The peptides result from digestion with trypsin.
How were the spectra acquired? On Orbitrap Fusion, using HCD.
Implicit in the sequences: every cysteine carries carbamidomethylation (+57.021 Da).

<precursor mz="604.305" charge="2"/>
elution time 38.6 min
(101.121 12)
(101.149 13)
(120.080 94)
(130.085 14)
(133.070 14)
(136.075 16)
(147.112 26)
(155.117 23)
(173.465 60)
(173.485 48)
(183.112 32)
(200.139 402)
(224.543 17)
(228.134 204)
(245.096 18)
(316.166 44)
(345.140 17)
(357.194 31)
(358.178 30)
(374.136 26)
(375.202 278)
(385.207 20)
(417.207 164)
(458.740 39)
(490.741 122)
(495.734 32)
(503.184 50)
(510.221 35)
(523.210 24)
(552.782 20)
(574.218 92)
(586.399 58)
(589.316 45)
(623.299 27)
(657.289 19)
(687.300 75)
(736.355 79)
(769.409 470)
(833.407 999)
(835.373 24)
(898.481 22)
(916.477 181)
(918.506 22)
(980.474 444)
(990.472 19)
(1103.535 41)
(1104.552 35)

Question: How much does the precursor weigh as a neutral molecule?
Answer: Mass (neutral) 1206.595 Da, computed as (m/z − 1.00728) × 2.

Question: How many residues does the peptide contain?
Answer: Its length is 10 residues.

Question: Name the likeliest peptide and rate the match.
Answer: NLFPM(+15.99)EEAIK (99%)

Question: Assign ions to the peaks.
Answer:
immonium F: 120.080
y1-NH3: 130.085
y1: 147.112
a2: 200.139
b2: 228.134
int PM(+15.99): 245.096
b3-H2O: 357.194
b3-NH3: 358.178
int PM(+15.99)E: 374.136
b3: 375.202
y7-CH4SO(2+): 385.207
y7(2+): 417.207
y8-CH4SO(2+): 458.740
y8(2+): 490.741
int PM(+15.99)EE: 503.184
int PM(+15.99)EEA: 574.218
y5: 589.316
int PM(+15.99)EEAI: 687.300
y6: 736.355
y7-CH4SO: 769.409
y7: 833.407
y8-CH4SO: 916.477
y8: 980.474

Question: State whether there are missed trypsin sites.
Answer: No missed sites.

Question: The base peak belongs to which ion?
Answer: Identity of m/z 833.407: y7 - the last 7 residues (PMEEAIK), charge 1+.

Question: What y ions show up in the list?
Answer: y1, y5, y6, y7 and y8.

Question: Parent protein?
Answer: Ketol-acid reductoisomerase, mitochondrial (ilv5, B6JVI5), residues 155 to 164.